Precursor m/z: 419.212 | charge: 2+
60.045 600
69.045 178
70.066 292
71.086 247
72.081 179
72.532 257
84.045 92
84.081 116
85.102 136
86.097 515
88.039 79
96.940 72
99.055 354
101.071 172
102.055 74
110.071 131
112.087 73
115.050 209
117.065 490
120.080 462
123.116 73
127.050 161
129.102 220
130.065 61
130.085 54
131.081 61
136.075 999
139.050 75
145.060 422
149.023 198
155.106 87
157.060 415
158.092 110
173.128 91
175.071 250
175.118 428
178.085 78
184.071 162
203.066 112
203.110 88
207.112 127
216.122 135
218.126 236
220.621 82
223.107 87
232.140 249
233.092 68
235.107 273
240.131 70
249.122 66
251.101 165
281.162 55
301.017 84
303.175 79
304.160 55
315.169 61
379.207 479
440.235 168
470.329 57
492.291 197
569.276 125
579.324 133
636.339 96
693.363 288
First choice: GSGGSLFGR [99%]
Modifications: none
Formula: C35H56N12O12
Monoisotopic mass: 836.4141 Da
Backbone bonds with an ion: 7 of 8
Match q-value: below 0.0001
Protein match: DUF948 domain-containing protein (NITMOv2_3431, A0A0K2GFT8)
Species: Nitrospira moscoviensis
What each peak is:
60.045 600 immonium S
69.045 178 n/a
70.066 292 n/a
71.086 247 n/a
72.081 179 n/a
72.532 257 n/a
84.045 92 n/a
84.081 116 n/a
85.102 136 n/a
86.097 515 immonium L/I
88.039 79 n/a
96.940 72 n/a
99.055 354 n/a
101.071 172 n/a
102.055 74 n/a
110.071 131 n/a
112.087 73 immonium R-NH3
115.050 209 n/a
117.065 490 a2+
120.080 462 immonium F
123.116 73 n/a
127.050 161 b2-H2O+
129.102 220 n/a
130.065 61 n/a
130.085 54 n/a
131.081 61 n/a
136.075 999 n/a
139.050 75 n/a
145.060 422 b2+
149.023 198 n/a
155.106 87 n/a
157.060 415 n/a
158.092 110 y1-NH3+
173.128 91 n/a
175.071 250 n/a
175.118 428 y1+
178.085 78 n/a
184.071 162 b3-H2O+
203.066 112 n/a
203.110 88 n/a
207.112 127 n/a
216.122 135 n/a
218.126 236 n/a
220.621 82 n/a
223.107 87 n/a
232.140 249 y2+
233.092 68 n/a
235.107 273 n/a
240.131 70 n/a
249.122 66 n/a
251.101 165 n/a
281.162 55 y5-H2O++
301.017 84 n/a
303.175 79 n/a
304.160 55 n/a
315.169 61 n/a
379.207 479 y3+
440.235 168 n/a
470.329 57 n/a
492.291 197 y4+
569.276 125 n/a
579.324 133 y5+
636.339 96 y6+
693.363 288 y7+

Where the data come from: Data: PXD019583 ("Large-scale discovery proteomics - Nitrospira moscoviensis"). The biological source of the sample is Nitrospira moscoviensis. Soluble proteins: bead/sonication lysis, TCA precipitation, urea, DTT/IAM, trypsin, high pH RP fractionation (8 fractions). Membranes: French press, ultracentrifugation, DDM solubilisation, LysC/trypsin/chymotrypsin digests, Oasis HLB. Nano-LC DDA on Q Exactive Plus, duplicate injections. Sample details: run type: fraction series; strain: M-1; genome: NZ_CP011801.1; material: cells; medium: NOB mineral salts medium with nitrite; setting: membrane bioreactor, steady state; extract: soluble protein fraction, high pH reversed-phase fractionated; fraction: high pH fraction 8. Digestion protease: trypsin.